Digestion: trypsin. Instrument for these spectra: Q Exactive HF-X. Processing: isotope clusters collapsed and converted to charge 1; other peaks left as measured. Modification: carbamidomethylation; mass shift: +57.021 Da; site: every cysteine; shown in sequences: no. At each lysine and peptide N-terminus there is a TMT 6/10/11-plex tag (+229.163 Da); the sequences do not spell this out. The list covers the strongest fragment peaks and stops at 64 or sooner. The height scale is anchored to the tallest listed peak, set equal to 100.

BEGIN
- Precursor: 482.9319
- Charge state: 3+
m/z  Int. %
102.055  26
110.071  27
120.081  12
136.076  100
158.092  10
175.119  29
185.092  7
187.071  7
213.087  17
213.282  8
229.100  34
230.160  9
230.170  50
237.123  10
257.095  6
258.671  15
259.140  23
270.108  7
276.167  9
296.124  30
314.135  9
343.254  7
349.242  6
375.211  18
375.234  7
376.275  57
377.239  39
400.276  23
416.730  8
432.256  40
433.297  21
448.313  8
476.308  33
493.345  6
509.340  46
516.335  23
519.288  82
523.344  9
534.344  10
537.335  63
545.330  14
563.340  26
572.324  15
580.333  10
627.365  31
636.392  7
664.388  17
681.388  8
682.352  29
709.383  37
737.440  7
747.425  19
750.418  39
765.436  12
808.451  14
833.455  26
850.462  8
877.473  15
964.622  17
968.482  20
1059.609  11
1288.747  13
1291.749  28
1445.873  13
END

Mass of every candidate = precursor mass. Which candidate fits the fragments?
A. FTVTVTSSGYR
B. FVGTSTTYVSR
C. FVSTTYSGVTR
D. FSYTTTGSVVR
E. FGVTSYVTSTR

FVSTTYSGVTR, labeled C.

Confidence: confident
Peak identities: 175.119 [y1 +R], 276.167 [y2 +T], 375.234 [y3 +V], 432.256 [y4 +G], 519.288 [y5 +S], 682.352 [y6 +Y], 377.239 [b1 +F], 476.308 [b2 +V], 563.340 [b3 +S], 664.388 [b4 +T], 765.436 [b5 +T], 158.092 [y1-NH3], 259.140 [y2-NH3], 545.330 [b3-H2O], 747.425 [b5-H2O], 349.242 [a1], 448.313 [a2], 636.392 [a4], 737.440 [a5], 120.081 [imm(F)], 136.076 [imm(Y)], 230.170 [whole tag]